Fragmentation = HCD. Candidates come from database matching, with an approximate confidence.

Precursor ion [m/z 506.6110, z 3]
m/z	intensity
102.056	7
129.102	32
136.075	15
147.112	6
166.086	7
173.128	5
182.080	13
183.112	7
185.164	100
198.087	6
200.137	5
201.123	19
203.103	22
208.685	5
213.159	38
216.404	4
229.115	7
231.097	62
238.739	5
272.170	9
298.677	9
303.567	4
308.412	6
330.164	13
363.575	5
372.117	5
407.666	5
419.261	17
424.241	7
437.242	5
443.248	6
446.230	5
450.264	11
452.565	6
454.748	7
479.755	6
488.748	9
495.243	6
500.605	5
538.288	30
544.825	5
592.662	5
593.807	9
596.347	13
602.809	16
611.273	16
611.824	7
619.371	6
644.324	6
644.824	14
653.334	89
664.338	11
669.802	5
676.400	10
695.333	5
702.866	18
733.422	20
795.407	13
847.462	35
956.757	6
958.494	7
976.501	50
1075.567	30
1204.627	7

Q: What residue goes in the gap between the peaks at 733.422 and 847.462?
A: Delta = 114.040; match: asparagine (N) (residue mass 114.043).

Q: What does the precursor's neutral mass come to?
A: (m/z − 1.00728) × 3 = 1516.811 Da.

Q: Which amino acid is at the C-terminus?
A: Lysine (K).

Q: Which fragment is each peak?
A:
- E immonium, 102.056
- y1-H2O, 129.102
- y1, 147.112
- internal-VT-CO, 173.128
- internal-VT-H2O, 183.112
- a2, 185.164
- internal-VT, 201.123
- internal-TE-CO, 203.103
- b2, 213.159
- internal-EV, 229.115
- internal-TE, 231.097
- internal-VTE, 330.164
- y4, 419.261
- y9²⁺, 424.241
- b4, 443.248
- y10-H2O²⁺, 479.755
- y10²⁺, 488.748
- prec-H2O³⁺, 500.605
- y11²⁺, 538.288
- y12-H2O²⁺, 593.807
- y12²⁺, 602.809
- y6, 619.371
- y13-H2O²⁺, 644.324
- y13-NH3²⁺, 644.824
- y13²⁺, 653.334
- y7, 676.400
- y14²⁺, 702.866
- y8, 733.422
- y9, 847.462
- y10-H2O, 958.494
- y10, 976.501
- y11, 1075.567
- y12, 1204.627

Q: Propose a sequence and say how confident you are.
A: LVTEVENGGSLGSKK
Reliability: secure, 99%

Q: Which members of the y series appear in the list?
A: y1, y4, y6, y7, y8, y9, y10, y11, y12, y13 and y14.

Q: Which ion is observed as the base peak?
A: The m/z 185.164 peak is a2, meaning the first 2 residues (LV), charge 1+, minus CO.